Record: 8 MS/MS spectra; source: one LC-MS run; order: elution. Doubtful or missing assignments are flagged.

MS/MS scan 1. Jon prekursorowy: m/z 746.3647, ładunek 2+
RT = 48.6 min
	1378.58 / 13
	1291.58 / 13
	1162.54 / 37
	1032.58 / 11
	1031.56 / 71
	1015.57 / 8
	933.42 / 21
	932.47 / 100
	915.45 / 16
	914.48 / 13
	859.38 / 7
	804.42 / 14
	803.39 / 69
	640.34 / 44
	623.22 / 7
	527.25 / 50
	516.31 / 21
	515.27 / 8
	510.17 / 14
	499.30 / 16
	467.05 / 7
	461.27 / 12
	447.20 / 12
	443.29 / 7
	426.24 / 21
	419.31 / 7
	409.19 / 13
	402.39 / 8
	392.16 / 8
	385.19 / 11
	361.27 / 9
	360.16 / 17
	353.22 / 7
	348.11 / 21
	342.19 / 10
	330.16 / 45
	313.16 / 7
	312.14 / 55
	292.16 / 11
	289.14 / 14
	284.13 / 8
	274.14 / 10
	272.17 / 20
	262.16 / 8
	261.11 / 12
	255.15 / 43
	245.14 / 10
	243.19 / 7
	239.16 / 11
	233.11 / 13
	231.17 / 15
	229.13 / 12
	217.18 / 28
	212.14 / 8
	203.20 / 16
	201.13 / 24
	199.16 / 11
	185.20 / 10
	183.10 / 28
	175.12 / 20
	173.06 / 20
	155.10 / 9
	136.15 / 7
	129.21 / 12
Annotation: 175.12 -> y1 +R, 289.14 -> y2 +N, 426.24 -> y3 +H, 527.25 -> y4 +T, 640.34 -> y5 +I, 803.39 -> y6 +Y, 402.39 -> y6++, 932.47 -> y7 +E, 467.05 -> y7++, 1031.56 -> y8 +V, 516.31 -> y8++, 1162.54 -> y9 +M, 1291.58 -> y10 +E, 1378.58 -> y11 +S, 201.13 -> b2 +LS, 330.16 -> b3 +E, 461.27 -> b4 +M, 272.17 -> y2-NH3, 409.19 -> y3-NH3, 510.17 -> y4-NH3, 623.22 -> y5-NH3, 914.48 -> y7-H2O, 915.45 -> y7-NH3, 183.10 -> b2-H2O, 312.14 -> b3-H2O, 443.29 -> b4-H2O, 173.06 -> a2, 136.15 -> immonium Y, 804.42 -> y6 13C, 933.42 -> y7 13C, 1032.58 -> y8 13C
Match: LSEMVEYITHNR
Est. probability: 99%
Other contenders: none
Formula: C64H102N18O21S
Mass error: -2.6 ppm
Species: Homo sapiens
Neutral mass: 1490.715 Da
Order taken from the database: none

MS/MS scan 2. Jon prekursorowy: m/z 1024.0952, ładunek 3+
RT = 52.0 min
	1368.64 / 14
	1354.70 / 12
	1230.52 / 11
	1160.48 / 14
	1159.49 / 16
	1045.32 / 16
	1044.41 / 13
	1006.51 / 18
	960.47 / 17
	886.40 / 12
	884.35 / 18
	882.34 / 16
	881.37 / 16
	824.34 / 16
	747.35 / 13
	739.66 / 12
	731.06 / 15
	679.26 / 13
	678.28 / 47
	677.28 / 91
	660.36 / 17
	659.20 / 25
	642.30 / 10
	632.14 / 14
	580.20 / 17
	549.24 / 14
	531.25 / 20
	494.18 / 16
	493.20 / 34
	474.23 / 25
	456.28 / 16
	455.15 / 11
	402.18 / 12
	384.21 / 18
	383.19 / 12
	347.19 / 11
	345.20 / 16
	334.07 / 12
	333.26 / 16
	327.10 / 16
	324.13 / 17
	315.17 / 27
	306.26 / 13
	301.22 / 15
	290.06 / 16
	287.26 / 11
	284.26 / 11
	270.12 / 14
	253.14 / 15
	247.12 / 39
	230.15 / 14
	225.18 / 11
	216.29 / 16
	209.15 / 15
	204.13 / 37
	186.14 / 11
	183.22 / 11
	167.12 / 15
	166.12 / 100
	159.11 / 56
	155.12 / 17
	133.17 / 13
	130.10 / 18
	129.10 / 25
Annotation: 204.13 -> y2 +GK, 333.26 -> y3 +E, 493.20 -> y4 +C[Carbamidomethyl], 580.20 -> y5 +S, 677.28 -> y6 +P, 824.34 -> y7 +F, 881.37 -> y8 +G, 1044.41 -> y9 +Y, 1159.49 -> y10 +D, 1230.52 -> y11 +A, 247.12 -> b2 +VM[Oxidation], 1368.64 -> b23++, 129.10 -> y1-H2O, 186.14 -> y2-H2O, 315.17 -> y3-H2O, 159.11 -> immonium W, 678.28 -> y6 13C, 1160.48 -> y10 13C
Match: VM[Oxidation]WNTAVHSEFMHDHADYGFPSC[Carbamidomethyl]EGK selected as M+2
Est. probability: 65%
Other contenders: VMWNTAVHSEFM[Oxidation]HDHADYGFPSC[Carbamidomethyl]EGK selected as M+2 (confidence 25%)
Positional isomers that this scan does not fully resolve.
Species: Homo sapiens
Neutral mass: 3069.264 Da (M+2 peak)

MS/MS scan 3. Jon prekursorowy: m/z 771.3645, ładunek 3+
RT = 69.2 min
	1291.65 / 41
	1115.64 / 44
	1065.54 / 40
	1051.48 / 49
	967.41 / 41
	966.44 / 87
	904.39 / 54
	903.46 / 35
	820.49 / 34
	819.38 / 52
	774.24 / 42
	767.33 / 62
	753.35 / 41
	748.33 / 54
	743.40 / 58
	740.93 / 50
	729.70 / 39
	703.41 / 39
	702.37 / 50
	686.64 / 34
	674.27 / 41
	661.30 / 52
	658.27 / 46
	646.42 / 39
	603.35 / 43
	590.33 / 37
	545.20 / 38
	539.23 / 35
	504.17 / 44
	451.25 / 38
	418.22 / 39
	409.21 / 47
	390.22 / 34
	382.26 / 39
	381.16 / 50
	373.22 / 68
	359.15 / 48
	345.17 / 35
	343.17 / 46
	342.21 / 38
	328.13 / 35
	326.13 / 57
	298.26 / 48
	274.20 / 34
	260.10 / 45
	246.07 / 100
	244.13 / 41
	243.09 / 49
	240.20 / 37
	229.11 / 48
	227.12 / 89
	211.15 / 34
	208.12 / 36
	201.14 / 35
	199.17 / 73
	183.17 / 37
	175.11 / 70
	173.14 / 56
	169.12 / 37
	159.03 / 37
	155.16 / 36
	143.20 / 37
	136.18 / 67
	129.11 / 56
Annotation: 175.11 -> y1 +R, 246.07 -> y2 +A, 359.15 -> y3 +L, 590.33 -> y5 +C[Carbamidomethyl]A, 661.30 -> y6 +A, 748.33 -> y7 +S, 819.38 -> y8 +A, 966.44 -> y9 +F, 1065.54 -> y10 +V, 1291.65 -> y12 +PE, 646.42 -> y12++, 904.39 -> y16++, 373.22 -> b3 +C[Carbamidomethyl]IV, 504.17 -> b4 +M, 603.35 -> b5 +V, 345.17 -> a3, 820.49 -> y8 13C, 967.41 -> y9 13C
Match: C[Carbamidomethyl]IVMVC[Carbamidomethyl]EQPEVFASAC[Carbamidomethyl]ALAR selected as M+1
Est. probability: 90%
Other contenders: none
Formula: C97H159N27O30S4
Species: Homo sapiens
Neutral mass: 2311.072 Da (M+1 peak)
Order taken from the database: C1-V3, C6-Q8, P9-E10, C16-A17

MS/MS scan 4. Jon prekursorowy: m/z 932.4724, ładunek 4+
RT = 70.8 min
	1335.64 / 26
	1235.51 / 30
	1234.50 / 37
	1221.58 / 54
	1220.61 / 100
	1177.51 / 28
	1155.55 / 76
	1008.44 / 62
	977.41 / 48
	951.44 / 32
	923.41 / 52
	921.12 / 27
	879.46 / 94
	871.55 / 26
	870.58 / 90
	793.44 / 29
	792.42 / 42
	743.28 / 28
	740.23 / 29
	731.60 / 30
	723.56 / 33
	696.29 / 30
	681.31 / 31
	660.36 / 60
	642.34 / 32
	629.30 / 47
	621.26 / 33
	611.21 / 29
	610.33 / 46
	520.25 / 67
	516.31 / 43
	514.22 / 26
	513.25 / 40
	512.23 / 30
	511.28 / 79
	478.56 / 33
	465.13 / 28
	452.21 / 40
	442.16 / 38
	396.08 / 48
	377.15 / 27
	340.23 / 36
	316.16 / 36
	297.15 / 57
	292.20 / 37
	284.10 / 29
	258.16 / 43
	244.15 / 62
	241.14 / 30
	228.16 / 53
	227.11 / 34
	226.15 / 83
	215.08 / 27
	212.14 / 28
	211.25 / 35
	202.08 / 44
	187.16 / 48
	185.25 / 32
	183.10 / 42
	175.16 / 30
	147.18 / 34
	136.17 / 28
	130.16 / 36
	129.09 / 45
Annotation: 147.18 -> y1 +K, 244.15 -> y2 +P, 452.21 -> y4 +AH, 284.10 -> y5++ +D, 696.29 -> y6 +E, 923.41 -> y8 +KV, 1220.61 -> y11 +PAE, 1335.64 -> y12 +D, 921.12 -> y17++, 228.16 -> b2 +IN, 740.23 -> b8, 129.09 -> y1-H2O, 226.15 -> y2-H2O, 465.13 -> b5-H2O, 297.15 -> a3, 136.17 -> immonium Y, 1221.58 -> y11 13C
Match: INPSAGEAFPQAVDVLLYTPGHLDPAEKVEDAHPK selected as M+1
Est. probability: 85%
Other contenders: none
Formula: C168H257N43O53
Species: Homo sapiens
Neutral mass: 3725.860 Da (M+1 peak)
Order taken from the database: I1-N2, P3-A8, F9-Y18, T19-L23, P25-E27, K28-V29, A32-H33

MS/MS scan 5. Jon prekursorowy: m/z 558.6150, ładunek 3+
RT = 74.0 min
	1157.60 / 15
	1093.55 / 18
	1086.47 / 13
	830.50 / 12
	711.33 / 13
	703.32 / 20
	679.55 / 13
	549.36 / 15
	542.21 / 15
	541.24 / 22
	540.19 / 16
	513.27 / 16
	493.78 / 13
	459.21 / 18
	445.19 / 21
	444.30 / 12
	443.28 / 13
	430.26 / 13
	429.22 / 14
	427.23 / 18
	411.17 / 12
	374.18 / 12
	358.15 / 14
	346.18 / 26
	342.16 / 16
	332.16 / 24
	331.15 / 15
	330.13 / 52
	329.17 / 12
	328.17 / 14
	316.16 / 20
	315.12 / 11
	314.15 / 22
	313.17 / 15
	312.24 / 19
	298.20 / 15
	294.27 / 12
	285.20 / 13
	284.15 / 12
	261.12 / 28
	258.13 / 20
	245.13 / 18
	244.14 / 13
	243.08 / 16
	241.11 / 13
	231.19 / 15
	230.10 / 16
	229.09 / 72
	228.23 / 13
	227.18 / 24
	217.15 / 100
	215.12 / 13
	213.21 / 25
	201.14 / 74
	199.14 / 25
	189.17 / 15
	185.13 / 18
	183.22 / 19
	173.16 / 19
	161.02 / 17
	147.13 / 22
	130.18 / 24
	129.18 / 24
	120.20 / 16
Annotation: nothing assigned
Match: no confident match
Neutral mass: 1672.823 Da

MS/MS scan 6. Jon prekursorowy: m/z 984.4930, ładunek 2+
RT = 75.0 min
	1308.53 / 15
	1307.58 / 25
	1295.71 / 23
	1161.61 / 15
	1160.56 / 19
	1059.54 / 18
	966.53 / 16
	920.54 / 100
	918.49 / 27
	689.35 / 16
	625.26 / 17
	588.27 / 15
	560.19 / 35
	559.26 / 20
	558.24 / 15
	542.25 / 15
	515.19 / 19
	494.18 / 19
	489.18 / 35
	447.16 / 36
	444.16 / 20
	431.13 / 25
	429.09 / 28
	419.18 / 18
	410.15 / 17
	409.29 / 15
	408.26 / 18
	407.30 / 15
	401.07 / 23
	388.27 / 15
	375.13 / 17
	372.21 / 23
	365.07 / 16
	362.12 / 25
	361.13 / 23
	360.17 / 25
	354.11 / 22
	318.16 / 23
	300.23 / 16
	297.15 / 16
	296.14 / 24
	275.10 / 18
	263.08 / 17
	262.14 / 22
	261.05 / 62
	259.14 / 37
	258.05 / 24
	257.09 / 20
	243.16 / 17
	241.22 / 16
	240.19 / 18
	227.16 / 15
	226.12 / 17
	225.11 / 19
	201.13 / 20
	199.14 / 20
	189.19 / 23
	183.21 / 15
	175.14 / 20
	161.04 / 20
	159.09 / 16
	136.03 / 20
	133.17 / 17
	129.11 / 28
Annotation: 275.10 -> y2 +QK, 388.27 -> y3 +L, 489.18 -> y4 +T, 588.27 -> y5 +V, 689.35 -> y6 +T, 1295.71 -> y10, 189.19 -> b2 +GM, 318.16 -> b3 +E, 447.16 -> b4 +E, 560.19 -> b5 +L, 129.11 -> y1-H2O, 257.09 -> y2-H2O, 429.09 -> b4-H2O, 542.25 -> b5-H2O, 161.04 -> a2, 419.18 -> a4, 136.03 -> immonium Y, 159.09 -> immonium W
Match: GMEELIWEQYTVTLQK
Est. probability: 99%
Other contenders: none
Formula: C89H138N20O28S
Mass error: +0.2 ppm
Species: Homo sapiens
Neutral mass: 1966.971 Da
Order taken from the database: G1-M2, W7-Y10, Q15-K16

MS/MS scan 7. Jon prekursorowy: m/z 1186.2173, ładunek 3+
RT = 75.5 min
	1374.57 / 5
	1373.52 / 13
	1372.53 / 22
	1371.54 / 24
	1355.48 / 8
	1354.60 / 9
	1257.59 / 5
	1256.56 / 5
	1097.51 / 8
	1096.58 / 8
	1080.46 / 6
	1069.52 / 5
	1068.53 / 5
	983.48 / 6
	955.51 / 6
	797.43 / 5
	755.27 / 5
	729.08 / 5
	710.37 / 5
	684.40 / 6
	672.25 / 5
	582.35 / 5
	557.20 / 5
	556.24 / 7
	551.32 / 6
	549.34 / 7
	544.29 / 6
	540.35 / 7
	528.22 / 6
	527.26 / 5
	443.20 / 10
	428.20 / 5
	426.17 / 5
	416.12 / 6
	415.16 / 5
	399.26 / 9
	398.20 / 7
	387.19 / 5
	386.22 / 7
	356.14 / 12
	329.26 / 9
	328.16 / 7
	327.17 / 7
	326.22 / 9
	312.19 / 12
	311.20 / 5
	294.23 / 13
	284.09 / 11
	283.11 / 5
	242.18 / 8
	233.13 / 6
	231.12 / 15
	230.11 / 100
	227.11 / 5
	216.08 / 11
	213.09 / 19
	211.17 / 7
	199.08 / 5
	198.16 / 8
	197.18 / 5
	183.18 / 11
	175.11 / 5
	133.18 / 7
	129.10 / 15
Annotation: 133.18 -> y1 +N, 329.26 -> y3 +VP, 544.29 -> y5 +SQ, 672.25 -> y6 +Q, 386.22 -> b3 +QTR, 242.18 -> b4++ +P, 582.35 -> b5 +V, 710.37 -> b6 +Q, 356.14 -> b6++, 797.43 -> b7 +S, 399.26 -> b7++, 983.48 -> b8 +W, 1096.58 -> b9 +L, 1256.56 -> b10 +C[Carbamidomethyl], 1371.54 -> b11 +D, 311.20 -> y3-H2O, 312.19 -> y3-NH3, 527.26 -> y5-NH3, 1354.60 -> b11-NH3, 955.51 -> a8, 213.09 -> b2-NH3 or y2-NH3, 230.11 -> y2 or b2, 1257.59 -> b10 13C, 1355.48 -> b11-NH3 13C, 1372.53 -> b11 13C
Match: QTRPVQSWLC[Carbamidomethyl]DPDAMEQGETPLTMLQSQVPN
Est. probability: 90%
Other contenders: none
Formula: C150H238N42O52S3
Mass error: -3.7 ppm
Species: Homo sapiens
Neutral mass: 3555.630 Da
Order taken from the database: Q1-R3, P12-L25, S27-Q28, V29-P30

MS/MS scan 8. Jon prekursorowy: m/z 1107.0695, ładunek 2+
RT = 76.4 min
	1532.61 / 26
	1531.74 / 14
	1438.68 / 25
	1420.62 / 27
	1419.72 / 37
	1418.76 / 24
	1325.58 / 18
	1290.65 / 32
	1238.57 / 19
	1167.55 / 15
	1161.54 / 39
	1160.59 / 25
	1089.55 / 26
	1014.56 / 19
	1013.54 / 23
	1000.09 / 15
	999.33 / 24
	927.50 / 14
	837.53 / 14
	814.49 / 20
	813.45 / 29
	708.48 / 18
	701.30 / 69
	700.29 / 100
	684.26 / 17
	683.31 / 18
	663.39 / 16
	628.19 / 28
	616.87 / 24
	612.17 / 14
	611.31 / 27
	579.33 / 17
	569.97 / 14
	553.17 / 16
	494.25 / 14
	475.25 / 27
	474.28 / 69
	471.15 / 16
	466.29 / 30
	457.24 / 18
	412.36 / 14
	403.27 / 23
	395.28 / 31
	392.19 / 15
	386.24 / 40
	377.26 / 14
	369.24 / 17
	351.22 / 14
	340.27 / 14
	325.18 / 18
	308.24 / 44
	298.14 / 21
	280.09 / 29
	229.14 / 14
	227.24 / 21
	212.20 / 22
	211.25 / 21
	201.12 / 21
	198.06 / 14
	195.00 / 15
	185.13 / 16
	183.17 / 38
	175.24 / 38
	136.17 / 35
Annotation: 175.24 -> y1 +R, 403.27 -> y3 +PM, 474.28 -> y4 +A, 700.29 -> y6 +PE, 813.45 -> y7 +I, 1013.54 -> y9 +SI, 1160.59 -> y10 +F, 1418.76 -> y12 +EE, 1531.74 -> y13 +I, 999.33 -> y18++, 386.24 -> y3-NH3, 457.24 -> y4-NH3, 683.31 -> y6-NH3, 198.06 -> b3-H2O, 392.19 -> b5-H2O, 663.39 -> b8-H2O, 475.25 -> y4 13C, 814.49 -> y7 13C
Match: GASPPISAIEEFSIIPEAPMR selected as M+1
Est. probability: 99%
Other contenders: none
Formula: C99H158N24O31S
Neutral mass: 2212.124 Da (M+1 peak)
Order taken from the database: G1-S3, P4-A8, S13-I14, P16-E17, P19-M20

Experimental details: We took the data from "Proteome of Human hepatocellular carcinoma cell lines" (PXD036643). The biological material was derived from Homo sapiens. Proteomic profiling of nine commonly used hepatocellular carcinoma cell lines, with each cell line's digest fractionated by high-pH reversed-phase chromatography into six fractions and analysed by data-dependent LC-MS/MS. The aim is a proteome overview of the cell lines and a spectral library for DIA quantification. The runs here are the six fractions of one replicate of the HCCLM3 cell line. Sample conditions: run type: fraction series; strain: HCCLM3; material: cultured cells; health: hepatocellular carcinoma; medium: DMEM with 10% fetal bovine serum; extract: whole-cell lysate tryptic peptides, high-pH reversed-phase fractionated; fraction: 5. Enzyme used for proteolysis: trypsin. Setup: Q Exactive HF, HCD. The fragment scans are low resolution (about ±0.5 m/z).